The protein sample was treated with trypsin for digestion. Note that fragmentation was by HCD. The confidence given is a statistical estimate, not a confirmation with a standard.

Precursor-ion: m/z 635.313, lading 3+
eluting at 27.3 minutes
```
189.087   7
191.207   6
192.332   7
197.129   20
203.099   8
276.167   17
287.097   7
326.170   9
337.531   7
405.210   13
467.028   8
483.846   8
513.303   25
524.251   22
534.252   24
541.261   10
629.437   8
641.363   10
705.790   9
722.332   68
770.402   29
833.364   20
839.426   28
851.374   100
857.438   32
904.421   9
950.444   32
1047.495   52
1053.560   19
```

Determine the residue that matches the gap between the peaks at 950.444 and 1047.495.
gap=97.051; residue=proline (P); residue mass=97.053

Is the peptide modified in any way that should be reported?
No, none.

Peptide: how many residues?
A total of 17 residues.

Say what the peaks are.
y2 276.17
y3 405.21
y4 534.25
y6 722.33
y7 851.37
y8 950.44
y9 1047.50
y9++ 524.25
b5 513.30
b6 641.36
b7 770.40
b8 857.44
b10 1053.56
y7-H2O 833.36
b8-H2O 839.43
internal-TS 189.09
internal-PV 197.13
internal-PVE 326.17
internal-PVQES 541.26

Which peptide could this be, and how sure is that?
* KTSPVQESPVESTEETR	near certain

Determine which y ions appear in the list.
y2, y3, y4, y6, y7, y8 and y9.